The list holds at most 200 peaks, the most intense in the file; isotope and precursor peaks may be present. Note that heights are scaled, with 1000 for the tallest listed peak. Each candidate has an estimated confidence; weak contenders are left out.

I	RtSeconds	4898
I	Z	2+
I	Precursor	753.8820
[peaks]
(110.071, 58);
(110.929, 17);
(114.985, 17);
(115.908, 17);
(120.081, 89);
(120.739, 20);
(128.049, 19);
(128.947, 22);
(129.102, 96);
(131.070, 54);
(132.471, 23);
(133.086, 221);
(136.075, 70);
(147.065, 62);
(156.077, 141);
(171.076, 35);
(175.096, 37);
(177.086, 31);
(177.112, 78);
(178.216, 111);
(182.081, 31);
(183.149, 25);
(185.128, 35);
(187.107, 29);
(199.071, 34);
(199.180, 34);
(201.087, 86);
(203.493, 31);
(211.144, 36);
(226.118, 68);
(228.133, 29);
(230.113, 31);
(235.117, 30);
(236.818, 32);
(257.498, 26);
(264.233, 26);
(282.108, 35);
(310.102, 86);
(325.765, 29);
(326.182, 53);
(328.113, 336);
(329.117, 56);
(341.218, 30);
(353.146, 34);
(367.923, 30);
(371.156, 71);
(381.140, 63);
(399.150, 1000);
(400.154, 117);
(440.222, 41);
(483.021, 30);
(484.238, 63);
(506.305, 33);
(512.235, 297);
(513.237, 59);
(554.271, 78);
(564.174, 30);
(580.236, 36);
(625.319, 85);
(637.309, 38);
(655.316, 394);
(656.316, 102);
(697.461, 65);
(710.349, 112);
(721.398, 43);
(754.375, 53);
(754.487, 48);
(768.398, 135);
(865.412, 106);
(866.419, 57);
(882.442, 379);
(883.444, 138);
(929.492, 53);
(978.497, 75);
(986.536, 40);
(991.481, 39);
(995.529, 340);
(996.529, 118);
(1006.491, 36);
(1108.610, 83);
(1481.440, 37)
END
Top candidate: (pyro)-QSEALLNITNNGIH
Confidence: 99%
Modifications: cyclisation to pyroglutamate on the N-terminus; Molecular formula: C64H103N19O23; Calculated monoisotopic mass: 1505.7474 Da; Mass error: +1.3 ppm; Explained intensity: 69%; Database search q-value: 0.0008
Fragment annotation: imm. H 110.071 | y1 156.077 | a2 171.076 | int. AL 185.128 | b2 199.071 | int. EA 201.087 | int. LN 228.133 | b3-H2O 310.102 | y3 326.182 | b3 328.113 | b3 13C 329.117 | int. LLN 341.218 | a4 371.156 | b4-H2O 381.140 | b4 399.150 | b4 13C 400.154 | y4 440.222 | a5 484.238 | b5 512.235 | b5 13C 513.237 | y5 554.271 | b6 625.319 | y6-H2O 637.309 | y6 655.316 | y6 13C 656.316 | y7 768.398 | y8-NH3 865.412 | y8-NH3 13C 866.419 | y8 882.442 | y8 13C 883.444 | y9-NH3 978.497 | y9 995.529 | y9 13C 996.529 | y10 1108.610

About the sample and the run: The sample was taken from Homo sapiens. Sample details: extract: HLA-I bound peptides (immunoprecipitation). No enzymatic digestion preceded the measurement of these peptides. MS2 spectra: HCD, acquired on Orbitrap Fusion Lumos.